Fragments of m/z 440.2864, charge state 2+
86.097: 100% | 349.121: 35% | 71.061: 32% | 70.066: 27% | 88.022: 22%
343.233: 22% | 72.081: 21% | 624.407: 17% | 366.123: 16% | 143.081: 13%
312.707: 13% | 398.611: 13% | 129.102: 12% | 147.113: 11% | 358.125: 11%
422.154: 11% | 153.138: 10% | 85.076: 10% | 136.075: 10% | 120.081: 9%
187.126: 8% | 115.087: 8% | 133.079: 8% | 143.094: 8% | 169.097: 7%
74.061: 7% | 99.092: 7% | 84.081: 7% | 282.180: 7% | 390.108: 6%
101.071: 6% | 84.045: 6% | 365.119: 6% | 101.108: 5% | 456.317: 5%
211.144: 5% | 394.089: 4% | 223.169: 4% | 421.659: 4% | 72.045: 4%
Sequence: AALPALPVK, probability 99%
Modified residues: none
Formula: C42H74N10O10
Theoretical neutral mass: 878.5589 Da
Error: -0.8 ppm
Explained intensity: 52%
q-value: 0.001
Species: Homo sapiens
Observed mass: 878.558 Da
Peaks accounted for: 86.10 immonium L/I, 70.07 immonium P, 343.23 y3, 72.08 immonium V, 624.41 y6, 143.08 b2, 312.71 y6^2+, 129.10 y1-H2O, 147.11 y1, 115.09 a2, 169.10 internal PA, 84.08 immonium K-NH3, 282.18 internal ALP, 101.11 immonium K, 456.32 y4, 211.14 internal LP

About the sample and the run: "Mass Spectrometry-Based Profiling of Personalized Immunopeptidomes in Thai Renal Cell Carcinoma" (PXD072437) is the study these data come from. Sample: Homo sapiens. Conditions of this sample: material: kidney tumour tissue; clinical group: renal cell carcinoma; extract: HLA class I immunopeptides (W6/32 immunoprecipitation); fraction: 3. The samples were not digested with a protease. Spectra were acquired on Q Exactive HF.